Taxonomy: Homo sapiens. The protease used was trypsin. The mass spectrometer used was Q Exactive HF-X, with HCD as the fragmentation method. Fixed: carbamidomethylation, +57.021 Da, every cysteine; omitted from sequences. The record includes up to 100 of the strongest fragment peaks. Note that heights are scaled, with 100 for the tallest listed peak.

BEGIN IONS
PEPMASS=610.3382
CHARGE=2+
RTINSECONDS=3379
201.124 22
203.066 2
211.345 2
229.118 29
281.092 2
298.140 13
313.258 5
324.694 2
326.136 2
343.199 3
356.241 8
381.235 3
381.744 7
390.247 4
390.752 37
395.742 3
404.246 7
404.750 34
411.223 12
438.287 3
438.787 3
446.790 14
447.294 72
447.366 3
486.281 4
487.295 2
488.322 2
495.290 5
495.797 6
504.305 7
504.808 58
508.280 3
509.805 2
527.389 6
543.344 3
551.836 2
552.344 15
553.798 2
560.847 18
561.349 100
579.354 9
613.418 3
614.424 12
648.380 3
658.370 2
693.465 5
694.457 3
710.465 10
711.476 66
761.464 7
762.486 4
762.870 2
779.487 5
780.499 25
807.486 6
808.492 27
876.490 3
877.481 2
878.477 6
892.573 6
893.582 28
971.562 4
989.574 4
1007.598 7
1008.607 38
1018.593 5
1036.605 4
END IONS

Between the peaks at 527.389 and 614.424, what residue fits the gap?
A gap of 87.035 fits serine (S), residue mass 87.032.

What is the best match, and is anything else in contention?
IDIS[Phospho]PSTLR[Label:13C(6)]K[Label:2H(4)] (99%)

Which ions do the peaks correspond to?
201.124 a2
229.118 b2
281.092 IS[Phospho] internal
313.258 y2
356.241 y6^2+
390.752 y7-H3PO4^2+
411.223 b4-H3PO4
447.294 y8-H3PO4^2+
486.281 b9-H3PO4^2+
504.808 y9-H3PO4^2+
508.280 b5-H3PO4
527.389 y4
553.798 y9^2+
561.349 precursor-H3PO4^2+
614.424 y5
693.465 y6-H2O
694.457 y6-NH3
711.476 y6
780.499 y7-H3PO4
878.477 y7
893.582 y8-H3PO4
971.562 b9-H3PO4
1008.607 y9-H3PO4

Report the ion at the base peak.
m/z 561.349 represents precursor-H3PO4^2+, namely the whole peptide after loss of phosphoric acid.